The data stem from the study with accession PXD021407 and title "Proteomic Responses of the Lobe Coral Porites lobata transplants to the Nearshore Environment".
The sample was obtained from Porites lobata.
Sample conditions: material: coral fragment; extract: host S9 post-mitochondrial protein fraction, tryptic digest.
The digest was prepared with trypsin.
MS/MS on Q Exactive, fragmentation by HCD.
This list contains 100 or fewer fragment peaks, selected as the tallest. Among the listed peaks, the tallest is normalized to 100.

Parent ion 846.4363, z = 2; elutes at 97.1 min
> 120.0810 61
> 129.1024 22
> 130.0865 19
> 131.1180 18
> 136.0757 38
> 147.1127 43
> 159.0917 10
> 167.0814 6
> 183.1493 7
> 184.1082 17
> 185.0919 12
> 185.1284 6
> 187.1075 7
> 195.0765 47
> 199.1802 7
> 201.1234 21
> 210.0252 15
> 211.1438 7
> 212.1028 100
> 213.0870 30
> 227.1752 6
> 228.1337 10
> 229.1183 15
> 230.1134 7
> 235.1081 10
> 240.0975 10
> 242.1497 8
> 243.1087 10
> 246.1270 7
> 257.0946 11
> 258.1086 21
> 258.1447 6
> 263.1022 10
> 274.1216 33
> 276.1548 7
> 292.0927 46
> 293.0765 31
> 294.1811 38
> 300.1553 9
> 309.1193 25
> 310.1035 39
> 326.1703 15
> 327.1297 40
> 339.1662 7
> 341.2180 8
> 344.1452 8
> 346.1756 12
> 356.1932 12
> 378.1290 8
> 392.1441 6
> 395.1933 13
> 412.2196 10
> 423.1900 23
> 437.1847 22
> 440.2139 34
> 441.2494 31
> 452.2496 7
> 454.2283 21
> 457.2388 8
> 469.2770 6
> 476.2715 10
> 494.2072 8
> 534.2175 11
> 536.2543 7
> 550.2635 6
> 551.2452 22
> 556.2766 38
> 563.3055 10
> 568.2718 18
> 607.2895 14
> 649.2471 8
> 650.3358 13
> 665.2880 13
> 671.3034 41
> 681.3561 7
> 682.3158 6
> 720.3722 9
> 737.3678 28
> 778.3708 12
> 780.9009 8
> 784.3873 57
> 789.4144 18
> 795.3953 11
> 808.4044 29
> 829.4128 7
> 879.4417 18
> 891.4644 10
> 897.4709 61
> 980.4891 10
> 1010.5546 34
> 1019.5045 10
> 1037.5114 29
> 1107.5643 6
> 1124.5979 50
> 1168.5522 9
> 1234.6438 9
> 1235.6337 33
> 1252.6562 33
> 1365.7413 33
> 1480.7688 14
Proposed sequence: NPDLQNLLLDDFFK [firm, 99%]
Modifications: none; Molecular formula: C78H118N18O24; Monoisotopic mass: 1690.8566 Da; Intensity explained: 68%; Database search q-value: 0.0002; Neutral mass: 1690.858 Da; Order not fixed by the main ion series: none
Labelled peaks: 120.08 -> F immonium | 129.10 -> y1-H2O | 130.09 -> y1-NH3 | 147.11 -> y1 | 184.11 -> a2 | 185.09 -> int PD-CO | 195.08 -> b2-NH3 | 199.18 -> int LL-CO | 201.12 -> int DL-CO | 212.10 -> b2 | 213.09 -> int PD | 227.18 -> int LL | 228.13 -> int NL | 229.12 -> int DL | 235.11 -> int DF-CO | 242.15 -> int LQ | 243.11 -> int QN | 263.10 -> int DF | 294.18 -> y2 | 309.12 -> b3-H2O | 310.10 -> b3-NH3 | 326.17 -> int PDL | 327.13 -> b3 | 341.22 -> int NLL | 344.15 -> int LDD | 356.19 -> int LQN | 378.13 -> int DDF | 412.22 -> a4 | 423.19 -> b4-NH3 | 440.21 -> b4 | 441.25 -> y3 | 454.23 -> int PDLQ | 469.28 -> int LQNL | 550.26 -> b5-H2O | 551.25 -> b5-NH3 | 556.28 -> y4 | 568.27 -> b5 | 665.29 -> b6-NH3 | 671.30 -> y5 | 681.36 -> int PDLQNL | 682.32 -> b6 | 778.37 -> b7-NH3 | 780.90 -> y13-NH3++ | 784.39 -> y6 | 789.41 -> y13++ | 795.40 -> b7 | 891.46 -> b8-NH3 | 897.47 -> y7 | 1010.55 -> y8 | 1107.56 -> y9-NH3 | 1124.60 -> y9 | 1234.64 -> y10-H2O | 1235.63 -> y10-NH3 | 1252.66 -> y10 | 1365.74 -> y11 | 1480.77 -> y12